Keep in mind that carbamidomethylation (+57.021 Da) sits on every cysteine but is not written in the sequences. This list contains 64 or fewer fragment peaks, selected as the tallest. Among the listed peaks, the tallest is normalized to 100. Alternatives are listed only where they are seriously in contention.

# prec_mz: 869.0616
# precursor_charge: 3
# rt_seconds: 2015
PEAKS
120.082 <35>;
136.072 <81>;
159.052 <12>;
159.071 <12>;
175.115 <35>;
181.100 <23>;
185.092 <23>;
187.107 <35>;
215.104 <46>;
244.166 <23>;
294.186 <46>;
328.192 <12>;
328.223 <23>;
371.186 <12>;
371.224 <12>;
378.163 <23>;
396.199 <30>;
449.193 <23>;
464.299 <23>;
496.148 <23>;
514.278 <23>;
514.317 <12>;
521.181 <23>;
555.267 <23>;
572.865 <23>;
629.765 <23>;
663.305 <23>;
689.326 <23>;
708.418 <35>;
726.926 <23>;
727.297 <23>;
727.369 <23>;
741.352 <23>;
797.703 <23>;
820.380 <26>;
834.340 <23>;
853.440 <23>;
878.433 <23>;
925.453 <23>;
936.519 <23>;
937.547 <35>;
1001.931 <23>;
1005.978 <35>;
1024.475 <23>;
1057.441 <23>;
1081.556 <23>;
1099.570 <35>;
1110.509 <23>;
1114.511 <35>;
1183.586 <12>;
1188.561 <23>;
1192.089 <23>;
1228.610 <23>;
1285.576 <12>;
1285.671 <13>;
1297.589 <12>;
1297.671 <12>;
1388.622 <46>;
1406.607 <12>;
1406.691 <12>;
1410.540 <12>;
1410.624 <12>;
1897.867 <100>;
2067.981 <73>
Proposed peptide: VDYCGICGSDLHEYLDGPIFFK
Certainty: fairly high, 90%
Also possible: nothing close
Mods: only the fixed ones
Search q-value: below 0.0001
Precursor neutral mass: 2604.163 Da
Peaks accounted for: 294.186 -> y2, 708.418 -> y6, 936.519 -> y8, 1099.570 -> y9, 1228.610 -> y10, 1897.867 -> y16, 1005.978 -> y17++, 2067.981 -> y18, 1114.511 -> y19++, 215.104 -> b2, 378.163 -> b3, 1081.556 -> y9-H2O, 187.107 -> a2, 496.148 -> int DYCG, 120.082 -> F immonium

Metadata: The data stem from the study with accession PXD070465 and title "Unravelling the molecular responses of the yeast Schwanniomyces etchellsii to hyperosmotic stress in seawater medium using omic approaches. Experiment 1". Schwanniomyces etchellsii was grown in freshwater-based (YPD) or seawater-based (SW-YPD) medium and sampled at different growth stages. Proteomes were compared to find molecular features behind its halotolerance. Experimental condition: organism: Schwanniomyces etchellsii; strain: CECT 11406; material: yeast cells. Enzyme: trypsin. The spectra were recorded on TripleTOF 6600+.